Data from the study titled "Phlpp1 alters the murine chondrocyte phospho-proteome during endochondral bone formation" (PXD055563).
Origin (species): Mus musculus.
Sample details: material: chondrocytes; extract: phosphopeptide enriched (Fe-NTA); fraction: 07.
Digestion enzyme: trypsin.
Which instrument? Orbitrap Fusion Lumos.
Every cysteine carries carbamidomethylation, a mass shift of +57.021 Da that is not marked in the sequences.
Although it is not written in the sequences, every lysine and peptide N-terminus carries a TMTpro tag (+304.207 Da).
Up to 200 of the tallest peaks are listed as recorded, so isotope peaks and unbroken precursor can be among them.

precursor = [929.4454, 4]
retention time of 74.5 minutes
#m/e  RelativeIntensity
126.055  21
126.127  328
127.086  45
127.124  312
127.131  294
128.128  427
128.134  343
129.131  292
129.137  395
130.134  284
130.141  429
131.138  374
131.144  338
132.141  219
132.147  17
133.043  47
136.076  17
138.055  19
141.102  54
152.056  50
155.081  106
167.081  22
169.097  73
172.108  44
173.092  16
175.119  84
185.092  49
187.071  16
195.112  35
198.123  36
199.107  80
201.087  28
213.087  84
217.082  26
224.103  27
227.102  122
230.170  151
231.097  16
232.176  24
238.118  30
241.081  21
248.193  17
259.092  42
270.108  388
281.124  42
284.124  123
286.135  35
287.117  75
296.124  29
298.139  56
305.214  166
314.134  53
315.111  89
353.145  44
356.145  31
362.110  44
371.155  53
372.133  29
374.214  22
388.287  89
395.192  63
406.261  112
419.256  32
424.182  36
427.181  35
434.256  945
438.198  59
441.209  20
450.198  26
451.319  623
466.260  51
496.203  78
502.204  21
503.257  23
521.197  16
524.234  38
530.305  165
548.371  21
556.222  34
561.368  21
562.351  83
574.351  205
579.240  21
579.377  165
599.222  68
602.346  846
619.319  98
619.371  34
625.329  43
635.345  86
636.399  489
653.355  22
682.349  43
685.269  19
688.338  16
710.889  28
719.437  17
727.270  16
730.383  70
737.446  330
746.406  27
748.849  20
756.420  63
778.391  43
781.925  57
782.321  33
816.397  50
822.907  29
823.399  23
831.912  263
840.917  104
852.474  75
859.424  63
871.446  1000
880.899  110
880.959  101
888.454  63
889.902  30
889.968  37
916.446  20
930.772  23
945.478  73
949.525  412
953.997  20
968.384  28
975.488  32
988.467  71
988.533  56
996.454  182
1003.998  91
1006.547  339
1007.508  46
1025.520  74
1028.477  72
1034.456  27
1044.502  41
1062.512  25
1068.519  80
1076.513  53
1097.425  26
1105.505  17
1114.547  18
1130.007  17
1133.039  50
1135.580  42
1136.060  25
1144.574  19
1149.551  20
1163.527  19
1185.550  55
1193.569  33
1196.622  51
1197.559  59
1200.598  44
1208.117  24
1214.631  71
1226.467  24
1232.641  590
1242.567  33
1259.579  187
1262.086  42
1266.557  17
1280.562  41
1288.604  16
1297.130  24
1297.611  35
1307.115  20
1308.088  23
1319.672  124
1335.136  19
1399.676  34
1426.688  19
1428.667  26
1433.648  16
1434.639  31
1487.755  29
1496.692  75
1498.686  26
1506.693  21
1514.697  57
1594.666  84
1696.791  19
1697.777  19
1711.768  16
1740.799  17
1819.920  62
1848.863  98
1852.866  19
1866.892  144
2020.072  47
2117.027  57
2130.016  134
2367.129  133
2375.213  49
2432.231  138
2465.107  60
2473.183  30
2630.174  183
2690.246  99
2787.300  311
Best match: EPAPGDPGCGPEELRPPS[Phospho]PASPEGPDTGQK, probability 90%; EPAPGDPGCGPEELRPPSPAS[Phospho]PEGPDTGQK, probability 10%
Modified residues: phosphorylation on S18
Formula: C143[13C]14H247N38[15N]4O57PS
Mass error: -0.1 ppm
Intensity explained: 70%
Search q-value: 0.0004
Fragment ions (best match):
871.446  b6
434.256  b1
602.346  b3
451.319  y1
1232.641  y9
636.399  y3
130.141  reporter ion
128.128  reporter ion
949.525  y6
129.137  reporter ion
270.108  int(PGD)
131.138  reporter ion
128.134  reporter ion
1006.547  y7
131.144  reporter ion
737.446  y4
126.127  reporter ion
127.124  reporter ion
127.131  reporter ion
129.131  reporter ion
130.134  reporter ion
132.141  reporter ion
574.351  a3
305.214  whole tag
579.377  y2
1866.892  b15
2432.231  y21-H3PO4
2130.016  b18-H3PO4
1319.672  y10
284.124  int(GPE)
227.102  int(PE)
406.261  a1
155.081  int(PG)
2690.246  y22
1848.863  y15
315.111  int(PGC)
213.087  int(DP)
562.351  y2-NH3
199.107  int(PE-CO)
496.203  int(PEGPD)
852.474  y5
1025.520  b8
169.097  int(PA)
1214.631  y9-H2O
756.420  b5
2465.107  b21-H2O
438.198  int(PAPGD)
988.533  y7-H2O
1185.550  b9
141.102  int(PA-CO)
371.155  int(SPEG)
314.134  int(SPE)
466.260  y6-H2O++
2375.213  y20-H3PO4
185.092  int(SP)
133.043  immonium C(cam)
2020.072  y17-H3PO4
1007.508  b8-H2O
127.086  int(PG-CO)
362.110  int(PPS[Phospho])
625.329  int(PEELR)
259.092  int(EE)
1135.580  y8
424.182  int(PGDPG)
195.112  int(PP)
619.371  y3-NH3
1242.567  b10
356.145  int(PEE)
2473.183  y20
372.133  int(PGCG)
296.124  int(SPE-H2O)
1487.755  y12
217.082  int(DT)
167.081  int(SP-H2O)
241.081  int(EE-H2O)
561.368  y2-H2O
1149.551  b20-H3PO4++
953.997  y16-H3PO4++
132.147  reporter ion
719.437  y4-H2O
1105.505  b18-H2O++
231.097  int(EE-CO)
187.071  int(EG)